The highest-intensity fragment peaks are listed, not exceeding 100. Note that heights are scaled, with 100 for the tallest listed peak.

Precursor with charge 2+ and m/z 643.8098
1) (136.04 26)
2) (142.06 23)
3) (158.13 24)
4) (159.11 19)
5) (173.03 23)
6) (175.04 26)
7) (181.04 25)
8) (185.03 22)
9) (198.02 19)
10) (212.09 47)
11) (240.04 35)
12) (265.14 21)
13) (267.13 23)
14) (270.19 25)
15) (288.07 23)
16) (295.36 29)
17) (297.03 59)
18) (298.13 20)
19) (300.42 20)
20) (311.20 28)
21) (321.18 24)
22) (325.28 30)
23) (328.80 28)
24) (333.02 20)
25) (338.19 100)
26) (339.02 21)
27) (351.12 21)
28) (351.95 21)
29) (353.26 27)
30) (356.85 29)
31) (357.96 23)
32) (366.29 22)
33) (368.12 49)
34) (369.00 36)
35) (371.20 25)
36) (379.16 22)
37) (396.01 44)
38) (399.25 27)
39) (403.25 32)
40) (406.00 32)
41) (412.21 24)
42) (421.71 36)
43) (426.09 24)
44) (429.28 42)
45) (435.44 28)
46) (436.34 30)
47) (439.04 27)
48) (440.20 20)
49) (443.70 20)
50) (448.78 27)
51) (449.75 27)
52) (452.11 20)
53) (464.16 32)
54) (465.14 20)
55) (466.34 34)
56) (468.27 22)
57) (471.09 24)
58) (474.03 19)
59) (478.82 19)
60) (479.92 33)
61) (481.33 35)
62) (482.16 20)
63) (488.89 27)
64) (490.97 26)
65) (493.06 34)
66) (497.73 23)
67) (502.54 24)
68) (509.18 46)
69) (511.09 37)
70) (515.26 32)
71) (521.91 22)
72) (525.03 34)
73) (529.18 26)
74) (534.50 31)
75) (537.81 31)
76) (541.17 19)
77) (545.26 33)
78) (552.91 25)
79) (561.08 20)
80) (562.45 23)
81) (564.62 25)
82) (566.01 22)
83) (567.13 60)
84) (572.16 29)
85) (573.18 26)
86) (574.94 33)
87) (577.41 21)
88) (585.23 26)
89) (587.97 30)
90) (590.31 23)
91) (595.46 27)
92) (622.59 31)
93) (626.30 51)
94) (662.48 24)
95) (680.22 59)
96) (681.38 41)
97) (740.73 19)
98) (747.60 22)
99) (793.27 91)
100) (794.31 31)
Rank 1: GS(ph)LGVLLGGDYR (high)
Molecular formula: C53H88N15O20P
Mass error: -1.3 ppm
Intensity explained: 15%
Organism: Mus musculus
Order not shown by the fragments: G1-V5, G8-Y11
Interpreted peaks:
- Imm-Y, 136.04
- y(1), 175.04
- b(3)-H3PO4, 240.04
- b(4)-H3PO4, 297.03
- b(6)-H3PO4, 509.18
- y(5), 567.13
- y(6), 680.22
- y(7), 793.27
- y(7) iso1, 794.31

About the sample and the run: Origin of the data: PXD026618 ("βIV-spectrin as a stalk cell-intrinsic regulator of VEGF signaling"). Origin (species): Mus musculus. Sample details: material: endothelial cells; extract: phosphopeptide enrichment, Fe-NTA. Data acquired on Orbitrap Fusion Lumos. Low-resolution MS/MS; allow 0.5 m/z on fragment masses.